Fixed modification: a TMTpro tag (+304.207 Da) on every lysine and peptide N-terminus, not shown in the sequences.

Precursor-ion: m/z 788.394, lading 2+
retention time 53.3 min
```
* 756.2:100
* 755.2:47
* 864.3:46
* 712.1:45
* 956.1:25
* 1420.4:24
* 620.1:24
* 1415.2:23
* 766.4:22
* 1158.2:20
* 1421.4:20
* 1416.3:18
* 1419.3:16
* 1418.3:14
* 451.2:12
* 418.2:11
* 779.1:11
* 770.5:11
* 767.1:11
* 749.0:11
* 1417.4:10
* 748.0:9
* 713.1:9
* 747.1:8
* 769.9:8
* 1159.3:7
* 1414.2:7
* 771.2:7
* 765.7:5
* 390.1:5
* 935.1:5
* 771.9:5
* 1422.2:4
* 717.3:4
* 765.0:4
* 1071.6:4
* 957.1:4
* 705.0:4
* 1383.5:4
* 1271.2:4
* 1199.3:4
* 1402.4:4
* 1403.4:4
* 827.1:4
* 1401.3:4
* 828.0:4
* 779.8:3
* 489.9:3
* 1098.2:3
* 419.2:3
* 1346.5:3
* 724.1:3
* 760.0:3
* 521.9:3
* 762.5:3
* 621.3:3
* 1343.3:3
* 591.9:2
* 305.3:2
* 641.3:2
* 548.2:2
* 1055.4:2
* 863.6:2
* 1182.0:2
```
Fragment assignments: {"712.1": "y6", "827.1": "y7", "956.1": "y8", "1158.2": "y10", "418.2": "b1", "620.1": "b3", "749.0": "b4", "864.3": "b5", "935.1": "b6", "1098.2": "b7", "1199.3": "b8", "1401.3": "b10", "1383.5": "b10-H2O", "390.1": "a1", "779.1": "p-H2O^2+", "419.2": "b1 isotope", "713.1": "y6 isotope", "957.1": "y8 isotope", "1159.3": "y10 isotope", "1402.4": "b10 isotope"}
Rank 1: ISDEDAYTTTR [0.99]
Modifications: only the fixed ones | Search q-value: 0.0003 | Precursor neutral mass: 1574.773 Da | Order taken from the database: S2-D3

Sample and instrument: Organism of origin: Bacillus phage SPO1. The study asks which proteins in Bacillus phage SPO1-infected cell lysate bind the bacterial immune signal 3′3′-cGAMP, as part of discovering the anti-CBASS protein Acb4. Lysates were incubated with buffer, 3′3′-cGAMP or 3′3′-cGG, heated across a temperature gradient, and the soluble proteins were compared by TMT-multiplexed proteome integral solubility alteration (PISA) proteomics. Recorded for this sample: material: phage-infected cell lysate; extract: soluble protein after heat treatment (PISA); multiplexed conditions: buffer control, 3′3′-cGAMP 200 µM, 3′3′-cGG 200 µM; heat gradient 48–58 °C. Digestion: trypsin. Run on Orbitrap Eclipse, fragmented with CID. Fragment tolerance: 0.5 m/z.